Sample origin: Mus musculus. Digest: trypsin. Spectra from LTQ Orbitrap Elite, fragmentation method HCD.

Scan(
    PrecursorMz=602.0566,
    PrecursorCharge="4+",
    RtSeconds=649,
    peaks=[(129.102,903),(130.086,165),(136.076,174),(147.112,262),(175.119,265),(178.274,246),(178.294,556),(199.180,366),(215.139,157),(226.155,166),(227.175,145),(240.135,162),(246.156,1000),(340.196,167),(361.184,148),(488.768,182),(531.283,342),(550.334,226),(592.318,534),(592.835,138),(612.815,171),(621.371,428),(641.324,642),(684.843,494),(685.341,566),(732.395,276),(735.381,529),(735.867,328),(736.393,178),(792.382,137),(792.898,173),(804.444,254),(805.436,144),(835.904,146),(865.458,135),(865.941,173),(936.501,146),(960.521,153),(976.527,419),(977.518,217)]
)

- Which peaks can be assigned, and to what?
  136.08: imm(Y), 175.12: y1+, 226.16: b2+, 246.16: y2+, 340.20: b3+, 361.18: y3+, 531.28: y9++, 550.33: b5+, 612.82: y10++, 621.37: b6+, 641.32: y11++, 684.84: y12++, 685.34: y12++ iso1, 732.40: y6+, 792.38: y14++, 804.44: b8-H2O+, 835.90: y15++

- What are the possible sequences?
  KPNPLANSNTSGYSELKKDDAR, probability 99%

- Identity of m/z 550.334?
  Ion: b5+. m/z: 550.334. Corresponds to the first 5 residues (KPNPL), charge 1+.

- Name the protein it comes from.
  E3 ubiquitin-protein ligase TRIP12 (Trip12, G5E870), residues 832 to 853.

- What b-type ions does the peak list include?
  b2, b3, b5 and b6.